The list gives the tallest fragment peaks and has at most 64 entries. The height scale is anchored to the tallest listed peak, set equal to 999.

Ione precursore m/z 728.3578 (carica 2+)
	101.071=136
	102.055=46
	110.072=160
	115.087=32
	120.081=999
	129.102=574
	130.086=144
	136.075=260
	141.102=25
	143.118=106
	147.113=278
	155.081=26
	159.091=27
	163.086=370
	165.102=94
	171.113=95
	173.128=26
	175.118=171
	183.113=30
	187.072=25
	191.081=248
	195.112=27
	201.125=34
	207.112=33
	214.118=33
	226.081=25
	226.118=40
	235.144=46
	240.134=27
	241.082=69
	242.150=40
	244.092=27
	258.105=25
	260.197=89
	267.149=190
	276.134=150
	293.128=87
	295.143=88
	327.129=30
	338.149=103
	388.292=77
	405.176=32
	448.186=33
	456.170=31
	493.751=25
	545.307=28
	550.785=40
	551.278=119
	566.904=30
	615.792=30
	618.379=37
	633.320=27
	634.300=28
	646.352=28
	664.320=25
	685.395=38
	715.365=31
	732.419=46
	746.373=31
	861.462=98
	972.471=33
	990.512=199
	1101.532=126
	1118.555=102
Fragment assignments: 147.113: y1, 260.197: y2, 388.292: y3, 618.379: y5, 732.419: y6, 861.462: y7, 990.512: y8, 1118.555: y9, 633.320: y10(2+), 191.081: b1, 338.149: b2, 129.102: y1-18, 130.086: y1-17, 1101.532: y9-17, 550.785: y9-18(2+), 551.278: y9-17(2+), 163.086: a1, 226.081: EN-18 internal, 244.092: EN internal, 258.105: QE internal, 276.134: FQ internal, 405.176: FQE internal, 101.071: imm. Q, 102.055: imm. E, 120.081: imm. F
Assignment: [+43.0058]-FFQEENTEKLK
Estimated confidence: 99%
Modified residues: carbamylation on the N-terminus; Monoisotopic mass: 1454.7042 Da; Intensity explained: 65%; Bonds covered: 9 of 10; Protein match: 26S proteasome non-ATPase regulatory subunit 12 (PSMD12, O00232); Position in protein: 213-223; Observed mass: 1454.701 Da; Order not fixed by the main ion series: T7-E8

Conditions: organism=Homo sapiens. Digestion was done with trypsin. The peptide ions were fragmented by HCD.